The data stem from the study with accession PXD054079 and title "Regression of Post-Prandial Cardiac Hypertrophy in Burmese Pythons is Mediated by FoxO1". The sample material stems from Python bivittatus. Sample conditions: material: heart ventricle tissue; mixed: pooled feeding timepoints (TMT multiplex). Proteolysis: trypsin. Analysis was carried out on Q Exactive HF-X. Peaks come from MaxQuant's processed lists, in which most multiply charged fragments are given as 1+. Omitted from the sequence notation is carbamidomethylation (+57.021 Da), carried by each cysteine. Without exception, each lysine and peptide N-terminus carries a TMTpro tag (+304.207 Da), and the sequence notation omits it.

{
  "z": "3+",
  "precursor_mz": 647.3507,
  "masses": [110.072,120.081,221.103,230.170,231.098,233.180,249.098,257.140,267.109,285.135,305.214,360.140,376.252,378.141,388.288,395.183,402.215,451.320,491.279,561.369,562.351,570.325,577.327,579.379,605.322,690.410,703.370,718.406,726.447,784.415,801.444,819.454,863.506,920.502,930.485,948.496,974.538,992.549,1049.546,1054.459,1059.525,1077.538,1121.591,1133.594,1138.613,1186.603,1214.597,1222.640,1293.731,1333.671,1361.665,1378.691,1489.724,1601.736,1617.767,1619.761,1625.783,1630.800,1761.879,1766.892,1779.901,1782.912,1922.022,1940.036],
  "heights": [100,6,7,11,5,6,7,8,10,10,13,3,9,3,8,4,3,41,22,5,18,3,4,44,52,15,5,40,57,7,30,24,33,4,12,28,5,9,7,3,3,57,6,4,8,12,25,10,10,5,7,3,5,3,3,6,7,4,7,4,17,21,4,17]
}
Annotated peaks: 110.072 is immonium H; 120.081 is immonium F; 231.098 is int TE; 249.098 is int EH-H2O; 257.140 is int HF-CO; 267.109 is int EH; 285.135 is int HF; 305.214 is tag ion; 360.140 is int TEE; 376.252 is b1; 451.320 is y1; 491.279 is b2; 561.369 is y2-H2O; 562.351 is y2-NH3; 577.327 is a3; 579.379 is y2; 605.322 is b3; 690.410 is a4; 718.406 is b4; 726.447 is y3; 801.444 is b5-H2O; 819.454 is b5; 863.506 is y4; 920.502 is a6; 930.485 is b6-H2O; 948.496 is b6; 974.538 is y5-H2O; 992.549 is y5; 1049.546 is a7; 1059.525 is b7-H2O; 1077.538 is b7; 1121.591 is y6; 1186.603 is a8; 1214.597 is b8; 1222.640 is y7; 1333.671 is a9; 1361.665 is b9; 1489.724 is b10; 1940.036 is precursor
Top hit: ADNITEEHFQK
Conf.: 99%
PTMs: only the fixed ones
Chemical formula: C73[13C]14H136N18[15N]4O27
Precursor error: +0.3 ppm
Explained intensity: 83%
Source protein: Uncharacterized protein LOC103057247 isoform X1 (LOC103057247, A0A9F5IV22)
Protein positions: 181-191
Species: Python bivittatus
Residues whose order the peaks leave open: none